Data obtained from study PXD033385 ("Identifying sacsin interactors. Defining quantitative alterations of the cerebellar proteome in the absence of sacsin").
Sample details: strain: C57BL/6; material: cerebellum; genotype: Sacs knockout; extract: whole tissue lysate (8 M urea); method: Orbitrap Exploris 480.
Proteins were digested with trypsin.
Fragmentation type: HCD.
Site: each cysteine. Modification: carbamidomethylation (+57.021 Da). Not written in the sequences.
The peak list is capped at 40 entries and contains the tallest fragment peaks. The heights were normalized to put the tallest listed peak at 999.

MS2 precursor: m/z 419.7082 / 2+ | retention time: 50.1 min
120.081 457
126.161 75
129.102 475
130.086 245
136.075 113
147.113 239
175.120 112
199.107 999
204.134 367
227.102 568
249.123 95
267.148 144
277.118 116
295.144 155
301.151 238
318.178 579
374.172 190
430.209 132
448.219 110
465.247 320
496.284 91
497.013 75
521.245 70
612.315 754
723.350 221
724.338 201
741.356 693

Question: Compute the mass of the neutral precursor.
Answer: 837.402 Da, from (m/z − 1.00728) × 2.

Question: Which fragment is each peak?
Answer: 120.08 [immonium F] | 129.10 [y1-H2O] | 130.09 [y1-NH3] | 147.11 [y1] | 199.11 [a2] | 204.13 [y2] | 227.10 [b2] | 249.12 [int(EF-CO)] | 267.15 [int(FF-CO)] | 277.12 [int(EF)] | 295.14 [int(FF)] | 301.15 [y3-NH3] | 318.18 [y3] | 374.17 [b3] | 448.22 [y4-NH3] | 465.25 [y4] | 521.25 [b4] | 612.32 [y5] | 723.35 [y6-H2O] | 724.34 [y6-NH3] | 741.36 [y6]

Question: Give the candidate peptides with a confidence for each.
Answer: PEFFNGK
Probability correct: 99%

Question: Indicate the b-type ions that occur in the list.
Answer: b2, b3 and b4.

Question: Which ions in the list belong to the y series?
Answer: y1, y2, y3, y4, y5 and y6.

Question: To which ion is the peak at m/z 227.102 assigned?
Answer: m/z 227.102: b2, the first 2 residues (PE), charge 1+.

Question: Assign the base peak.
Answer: The annotation at m/z 199.107 is a2, which stands for the first 2 residues (PE), charge 1+, minus CO.